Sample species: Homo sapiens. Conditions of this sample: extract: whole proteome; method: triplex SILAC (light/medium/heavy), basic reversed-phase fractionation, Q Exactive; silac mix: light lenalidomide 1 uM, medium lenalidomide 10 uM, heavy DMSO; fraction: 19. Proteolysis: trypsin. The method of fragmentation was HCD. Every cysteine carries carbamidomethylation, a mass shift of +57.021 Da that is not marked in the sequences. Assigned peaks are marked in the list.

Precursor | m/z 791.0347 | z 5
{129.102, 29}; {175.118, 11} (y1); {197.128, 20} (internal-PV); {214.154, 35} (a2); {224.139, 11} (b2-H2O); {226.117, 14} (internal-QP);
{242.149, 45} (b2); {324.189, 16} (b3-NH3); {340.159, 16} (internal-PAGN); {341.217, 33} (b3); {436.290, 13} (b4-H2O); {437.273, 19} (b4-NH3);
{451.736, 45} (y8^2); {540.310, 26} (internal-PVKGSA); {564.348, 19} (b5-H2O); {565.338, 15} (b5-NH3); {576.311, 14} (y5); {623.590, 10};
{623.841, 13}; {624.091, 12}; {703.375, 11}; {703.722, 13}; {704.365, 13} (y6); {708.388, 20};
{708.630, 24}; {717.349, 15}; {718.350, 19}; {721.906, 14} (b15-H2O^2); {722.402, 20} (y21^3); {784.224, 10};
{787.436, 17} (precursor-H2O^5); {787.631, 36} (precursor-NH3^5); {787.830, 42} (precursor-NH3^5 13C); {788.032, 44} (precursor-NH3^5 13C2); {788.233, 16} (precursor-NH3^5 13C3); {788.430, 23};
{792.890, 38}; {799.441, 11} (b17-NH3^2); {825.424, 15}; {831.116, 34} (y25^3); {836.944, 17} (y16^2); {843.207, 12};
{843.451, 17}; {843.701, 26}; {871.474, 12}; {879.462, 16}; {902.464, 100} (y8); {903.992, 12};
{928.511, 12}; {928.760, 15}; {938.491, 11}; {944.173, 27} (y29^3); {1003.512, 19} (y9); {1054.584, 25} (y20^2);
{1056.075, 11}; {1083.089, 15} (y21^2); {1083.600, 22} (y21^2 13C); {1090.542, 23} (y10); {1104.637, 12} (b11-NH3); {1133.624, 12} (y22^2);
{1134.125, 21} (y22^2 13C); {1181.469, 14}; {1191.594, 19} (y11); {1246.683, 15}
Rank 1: QLVLQPVKGSAPAGNPGATGPPLKPAVTLTSTPTQGESKR (prob. 90%)
Calculated monoisotopic mass: 3950.1589 Da
Bond coverage: 15 of 39
Order taken from the database: Q1-L2, L4-A11, P12-N15, P16-A18, P21-K24, P25-L29, P33-T34, G36-K39